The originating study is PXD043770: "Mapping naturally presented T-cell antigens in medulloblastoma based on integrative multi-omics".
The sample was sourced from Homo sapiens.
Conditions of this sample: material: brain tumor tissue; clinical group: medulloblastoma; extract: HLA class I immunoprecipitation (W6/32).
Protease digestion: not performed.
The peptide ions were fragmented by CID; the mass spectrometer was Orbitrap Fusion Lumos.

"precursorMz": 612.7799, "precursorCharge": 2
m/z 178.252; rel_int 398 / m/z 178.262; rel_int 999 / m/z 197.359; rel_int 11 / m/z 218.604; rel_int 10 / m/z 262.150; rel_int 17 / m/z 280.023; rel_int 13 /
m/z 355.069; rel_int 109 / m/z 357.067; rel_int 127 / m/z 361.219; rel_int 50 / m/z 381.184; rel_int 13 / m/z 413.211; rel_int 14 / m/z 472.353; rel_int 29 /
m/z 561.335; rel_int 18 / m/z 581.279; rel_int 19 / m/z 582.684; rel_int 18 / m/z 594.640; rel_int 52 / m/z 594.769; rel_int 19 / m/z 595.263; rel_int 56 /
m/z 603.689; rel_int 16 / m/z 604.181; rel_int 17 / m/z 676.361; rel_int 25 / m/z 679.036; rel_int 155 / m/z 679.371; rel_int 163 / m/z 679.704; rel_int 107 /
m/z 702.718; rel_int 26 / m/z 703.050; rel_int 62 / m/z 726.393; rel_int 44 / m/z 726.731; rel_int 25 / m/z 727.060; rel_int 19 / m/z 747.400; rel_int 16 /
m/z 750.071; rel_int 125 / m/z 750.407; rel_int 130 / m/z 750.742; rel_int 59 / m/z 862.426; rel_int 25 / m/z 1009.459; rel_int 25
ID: NTM[+15.9949]DADSLVSR
Match confidence: 90%
Also possible: -
Mods: oxidation on M3 | Chemical formula: C47H81N15O21S | Theoretical neutral mass: 1223.5452 Da | Error: +0.0 ppm | Share of listed intensity explained: 6% | Bond coverage: 7 of 10 | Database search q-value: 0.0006 | Source protein: Natural resistance-associated macrophage protein 2 (SLC11A2, P49281) | Location: 558-568 | Taxon: Homo sapiens | Neutral mass: 1223.545 Da
Peaks accounted for: 262.15 [y2], 361.22 [y3], 561.34 [y5], 676.36 [y6], 747.40 [y7], 862.43 [y8], 1009.46 [y9]